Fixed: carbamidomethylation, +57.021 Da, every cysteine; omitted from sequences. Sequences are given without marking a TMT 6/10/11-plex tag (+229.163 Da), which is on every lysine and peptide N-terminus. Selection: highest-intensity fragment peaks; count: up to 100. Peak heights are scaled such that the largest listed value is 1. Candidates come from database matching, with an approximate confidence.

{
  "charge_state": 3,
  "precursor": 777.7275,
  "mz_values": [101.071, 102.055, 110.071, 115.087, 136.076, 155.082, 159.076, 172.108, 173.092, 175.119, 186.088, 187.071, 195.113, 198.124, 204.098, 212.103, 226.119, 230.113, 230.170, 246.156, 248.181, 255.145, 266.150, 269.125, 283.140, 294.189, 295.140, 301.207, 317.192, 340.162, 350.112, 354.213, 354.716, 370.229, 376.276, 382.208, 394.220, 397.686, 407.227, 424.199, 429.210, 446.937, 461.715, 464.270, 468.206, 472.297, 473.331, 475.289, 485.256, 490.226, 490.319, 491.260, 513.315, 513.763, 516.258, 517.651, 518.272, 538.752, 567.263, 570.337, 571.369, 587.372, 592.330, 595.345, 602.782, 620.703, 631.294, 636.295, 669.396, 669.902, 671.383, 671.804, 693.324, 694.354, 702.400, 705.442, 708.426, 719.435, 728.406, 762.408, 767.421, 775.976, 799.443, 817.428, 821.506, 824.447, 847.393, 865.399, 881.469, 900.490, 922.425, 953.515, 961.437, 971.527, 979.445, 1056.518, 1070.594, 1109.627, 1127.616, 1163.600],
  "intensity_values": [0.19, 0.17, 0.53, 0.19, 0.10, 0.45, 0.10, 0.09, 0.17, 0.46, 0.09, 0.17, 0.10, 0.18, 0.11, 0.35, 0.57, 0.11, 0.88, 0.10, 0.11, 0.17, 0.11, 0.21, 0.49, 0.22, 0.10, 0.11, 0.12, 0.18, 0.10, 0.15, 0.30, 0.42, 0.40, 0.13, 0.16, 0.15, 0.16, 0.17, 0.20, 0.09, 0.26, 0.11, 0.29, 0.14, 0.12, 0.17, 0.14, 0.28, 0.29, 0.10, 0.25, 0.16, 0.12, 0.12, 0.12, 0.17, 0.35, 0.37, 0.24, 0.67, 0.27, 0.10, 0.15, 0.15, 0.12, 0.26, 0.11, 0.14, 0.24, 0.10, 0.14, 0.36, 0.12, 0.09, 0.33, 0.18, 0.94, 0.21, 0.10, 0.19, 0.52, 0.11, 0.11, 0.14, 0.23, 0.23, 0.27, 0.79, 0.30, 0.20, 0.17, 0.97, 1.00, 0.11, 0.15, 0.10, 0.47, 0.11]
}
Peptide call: AS[+79.9663]PAGTAGGPGAGVATAGTGPVAAR
Posterior probability: 99%
PTMs: phosphorylation on S2; Theoretical neutral mass: 2330.1583 Da; Explained intensity: 51%; Cleavages seen: 19 of 24; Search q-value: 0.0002
Assignments:
979.445 b9
971.527 y11
728.406 y8
230.170 intact tag
900.490 y10
226.119 internal PAG
799.443 y9
283.140 internal AGGP
1127.616 y13
175.119 y1
370.229 b2-H3PO4
570.337 y6
212.103 internal GGP
922.425 b8
468.206 b2
881.469 b9-H3PO4
636.295 b4
513.315 y5
671.383 y7
865.399 b7
847.393 b7-H2O
269.125 internal GGPG
953.515 y11-H2O
961.437 b9-H2O
1070.594 y12
693.324 b5
824.447 b8-H3PO4
382.208 internal PGAGV
317.192 y3
301.207 b1
230.113 internal AGT
1163.600 b13-H3PO4
246.156 y2
767.421 b7-H3PO4
595.345 b5-H3PO4
186.088 internal AGG

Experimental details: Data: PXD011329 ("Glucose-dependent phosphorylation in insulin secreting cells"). The analysed material came from Rattus norvegicus. The proteins were cleaved with trypsin. Data were collected on LTQ Orbitrap Elite.